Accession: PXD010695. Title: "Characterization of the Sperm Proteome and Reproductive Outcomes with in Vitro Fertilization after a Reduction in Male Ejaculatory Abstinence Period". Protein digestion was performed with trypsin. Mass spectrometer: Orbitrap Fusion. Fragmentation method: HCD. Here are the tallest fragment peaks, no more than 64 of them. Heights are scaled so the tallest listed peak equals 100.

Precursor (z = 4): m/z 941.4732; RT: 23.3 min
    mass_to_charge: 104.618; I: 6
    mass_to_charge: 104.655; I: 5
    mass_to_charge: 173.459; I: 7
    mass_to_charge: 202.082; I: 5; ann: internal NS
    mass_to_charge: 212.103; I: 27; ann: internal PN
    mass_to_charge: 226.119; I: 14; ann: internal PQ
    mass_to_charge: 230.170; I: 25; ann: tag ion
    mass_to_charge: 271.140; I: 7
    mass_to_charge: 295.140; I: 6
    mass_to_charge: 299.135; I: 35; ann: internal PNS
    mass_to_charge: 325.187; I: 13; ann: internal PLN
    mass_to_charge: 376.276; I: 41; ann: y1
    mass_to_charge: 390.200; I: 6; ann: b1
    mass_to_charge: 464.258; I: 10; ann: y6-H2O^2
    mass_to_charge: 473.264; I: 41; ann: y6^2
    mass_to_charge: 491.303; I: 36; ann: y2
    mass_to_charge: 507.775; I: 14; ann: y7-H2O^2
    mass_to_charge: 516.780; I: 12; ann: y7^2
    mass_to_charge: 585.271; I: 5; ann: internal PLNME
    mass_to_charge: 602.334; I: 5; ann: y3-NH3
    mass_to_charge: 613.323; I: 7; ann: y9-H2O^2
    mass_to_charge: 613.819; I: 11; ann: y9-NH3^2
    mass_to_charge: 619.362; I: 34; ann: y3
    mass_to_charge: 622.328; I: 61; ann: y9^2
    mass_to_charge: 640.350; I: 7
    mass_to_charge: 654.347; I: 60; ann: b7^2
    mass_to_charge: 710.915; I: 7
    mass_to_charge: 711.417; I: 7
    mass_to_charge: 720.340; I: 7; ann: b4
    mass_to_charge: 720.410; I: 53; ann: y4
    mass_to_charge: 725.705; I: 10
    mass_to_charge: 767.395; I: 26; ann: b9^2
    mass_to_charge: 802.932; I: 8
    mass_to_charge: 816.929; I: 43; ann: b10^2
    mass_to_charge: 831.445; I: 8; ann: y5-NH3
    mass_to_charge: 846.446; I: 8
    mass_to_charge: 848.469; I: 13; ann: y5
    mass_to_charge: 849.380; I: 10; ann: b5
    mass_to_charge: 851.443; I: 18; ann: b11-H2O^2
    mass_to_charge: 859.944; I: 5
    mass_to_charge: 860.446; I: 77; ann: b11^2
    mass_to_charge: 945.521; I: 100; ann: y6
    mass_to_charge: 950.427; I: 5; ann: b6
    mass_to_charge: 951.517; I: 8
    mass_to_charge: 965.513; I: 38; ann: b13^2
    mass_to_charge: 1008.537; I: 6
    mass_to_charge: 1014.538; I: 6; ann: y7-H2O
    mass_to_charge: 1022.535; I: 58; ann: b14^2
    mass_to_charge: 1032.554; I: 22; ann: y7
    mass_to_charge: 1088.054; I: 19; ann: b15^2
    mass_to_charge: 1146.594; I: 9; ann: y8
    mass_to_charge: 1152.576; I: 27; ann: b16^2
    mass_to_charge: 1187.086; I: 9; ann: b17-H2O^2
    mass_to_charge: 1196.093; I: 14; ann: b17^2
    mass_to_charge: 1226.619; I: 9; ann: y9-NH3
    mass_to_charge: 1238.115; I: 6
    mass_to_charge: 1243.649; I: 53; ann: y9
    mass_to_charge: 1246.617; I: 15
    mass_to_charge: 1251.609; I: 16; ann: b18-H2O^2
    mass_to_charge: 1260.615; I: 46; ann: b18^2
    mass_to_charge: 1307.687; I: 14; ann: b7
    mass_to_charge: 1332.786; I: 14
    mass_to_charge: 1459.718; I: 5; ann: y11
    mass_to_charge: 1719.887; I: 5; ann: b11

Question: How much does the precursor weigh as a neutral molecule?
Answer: The neutral mass is 3761.864 Da, from (m/z − 1.00728) × 4.

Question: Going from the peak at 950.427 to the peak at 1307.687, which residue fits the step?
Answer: A difference of 357.260 is observed; it matches lysine (K) with a TMT 6/10/11-plex tag, residue mass 357.258.

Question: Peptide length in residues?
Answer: Residue count: 27.

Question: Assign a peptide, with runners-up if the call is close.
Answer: (tmt)-C(cam)C(cam)GLETK(tmt)PEVSPLNMESEPNSPQTQDK(tmt), probability 99%

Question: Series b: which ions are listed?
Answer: b1, b4, b5, b6, b7, b9, b10, b11, b13, b14, b15, b16, b17 and b18.

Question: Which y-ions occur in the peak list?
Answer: y1, y2, y3, y4, y5, y6, y7, y8, y9 and y11.

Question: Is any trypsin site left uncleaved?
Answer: Missed cleavages: none.

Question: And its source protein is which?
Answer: Sperm mitochondrial-associated cysteine-rich protein (SMCP, P49901), residues 71 to 97.